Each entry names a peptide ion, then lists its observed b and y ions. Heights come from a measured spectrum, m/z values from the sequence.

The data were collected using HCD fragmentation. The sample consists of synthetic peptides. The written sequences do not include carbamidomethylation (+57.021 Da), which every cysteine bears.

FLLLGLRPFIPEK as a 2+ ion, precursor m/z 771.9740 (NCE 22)
147.113 13 y1+
261.160 14 b2+
276.155 2 y2+
373.208 100 y3+
374.244 10 b3+
486.292 3 y4+
487.328 3 b4+
544.349 3 b5+
585.356 6 y10++
585.874 6 b10++
641.898 17 y11++
657.433 3 b6+
698.440 2 y12++
698.921 2 b12++
730.413 10 y6+
813.535 14 b7+
886.515 7 y7+
910.587 1 b8+
999.599 4 y8+
1056.620 15 y9+
1057.656 12 b9+
1169.704 6 y10+
1170.740 81 b10+
1282.788 5 y11+
1396.835 9 b12+

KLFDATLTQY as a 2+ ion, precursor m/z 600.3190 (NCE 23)
182.081 88 y1+
242.186 5 b2+
310.140 54 y2+
338.687 1 b6++
389.255 10 b3+
395.229 6 b7++
411.187 32 y3+
445.753 34 b8++
504.282 10 b4+
509.782 14 b9++
524.271 8 y4+
575.319 21 b5+
625.319 9 y5+
676.366 35 b6+
696.356 2 y6+
789.451 100 b7+
811.383 2 y7+
890.498 71 b8+
958.452 2 y8+
1018.557 75 b9+

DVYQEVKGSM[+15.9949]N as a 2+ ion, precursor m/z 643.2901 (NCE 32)
133.061 35 y1+
215.103 70 b2+
280.096 24 y2+
367.128 5 y3+
378.166 21 b3+
424.150 16 y4+
454.711 6 y8++
506.225 9 b4+
536.242 13 y9++
552.245 70 y5+
635.267 18 b5+
651.313 60 y6+
734.336 3 b6+
780.356 100 y7+
908.414 36 y8+
919.452 2 b8+
1006.484 5 b9+
1071.478 27 y9+
1153.519 2 b10+

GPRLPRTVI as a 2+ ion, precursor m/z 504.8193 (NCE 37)
132.102 26 y1+
155.081 21 b2+
231.170 9 y2+
261.163 6 b5++
311.183 24 b3+
339.214 44 b6++
389.738 18 b7++
424.267 18 b4+
439.272 15 b8++
476.309 12 y8++
488.319 9 y4+
585.372 100 y5+
698.456 62 y6+

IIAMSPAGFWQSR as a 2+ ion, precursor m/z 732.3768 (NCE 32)
175.119 4 y1+
227.175 47 b2+
262.151 3 y2+
298.213 39 b3+
390.210 3 y3+
429.253 17 b4+
474.738 18 y8++
516.285 3 b5+
518.254 6 y9++
576.289 9 y4+
723.357 5 y5+
780.379 15 y6+
851.416 11 y7+
948.469 100 y8+
1035.501 56 y9+
1166.541 40 y10+
1237.578 63 y11+
1350.662 2 y12+

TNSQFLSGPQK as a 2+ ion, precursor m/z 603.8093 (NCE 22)
147.113 16 y1+
216.098 96 b2+
275.171 2 y2+
303.130 24 b3+
372.224 13 y3+
429.246 52 y4+
431.188 18 b4+
452.748 3 y8++
496.264 18 y9++
516.278 79 y5+
553.285 11 y10++
578.257 18 b5+
629.362 55 y6+
691.341 13 b6+
776.430 75 y7+
778.373 8 b7+
835.394 3 b8+
904.489 26 y8+
991.521 100 y9+
1060.506 7 b10+
1105.564 2 y10+

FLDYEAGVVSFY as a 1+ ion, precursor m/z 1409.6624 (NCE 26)
261.160 1 b2+
329.150 3 y2+
376.187 8 b3+
416.182 4 y3+
515.250 4 y4+
539.250 4 b4+
668.293 14 b5+
671.340 3 y6+
739.330 19 b6+
742.377 10 y7+
796.351 35 b7+
871.420 3 y8+
895.420 100 b8+
994.488 50 b9+
1034.483 2 y9+
1081.520 14 b10+
1228.589 6 b11+

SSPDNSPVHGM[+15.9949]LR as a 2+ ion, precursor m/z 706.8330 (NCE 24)
175.071 1 b2+
175.119 2 y1+
413.224 2 y7++
492.260 11 y4+
501.194 2 b5+
513.761 13 y9++
588.226 5 b6+
619.801 100 y11++
629.319 8 y5+
663.317 5 y12++
784.347 2 b8+
825.440 19 y7+
912.472 5 y8+
921.406 6 b9+
1026.515 2 y9+
1141.542 2 y10+
1238.595 3 y11+

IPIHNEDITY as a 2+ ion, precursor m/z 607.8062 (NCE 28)
182.081 73 y1+
211.144 4 b2+
283.129 84 y2+
396.213 2 y3+
410.203 32 b7++
461.287 7 b4+
466.745 5 b8++
517.269 23 b9++
575.330 5 b5+
704.373 9 b6+
819.400 100 b7+
932.484 95 b8+
1033.531 29 b9+
1101.521 5 y9+

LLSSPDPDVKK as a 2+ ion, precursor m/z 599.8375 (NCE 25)
147.113 5 y1+
227.175 54 b2+
275.208 6 y2+
314.207 11 b3+
374.276 6 y3+
399.721 15 y7++
401.239 6 b4+
443.237 7 y8++
486.753 36 y9++
543.295 20 y10++
586.356 44 y5+
613.319 16 b6+
701.383 3 y6+
798.436 48 y7+
825.399 2 b8+
885.468 19 y8+
924.467 2 b9+
972.500 100 y9+
1052.562 2 b10+
1085.584 4 y10+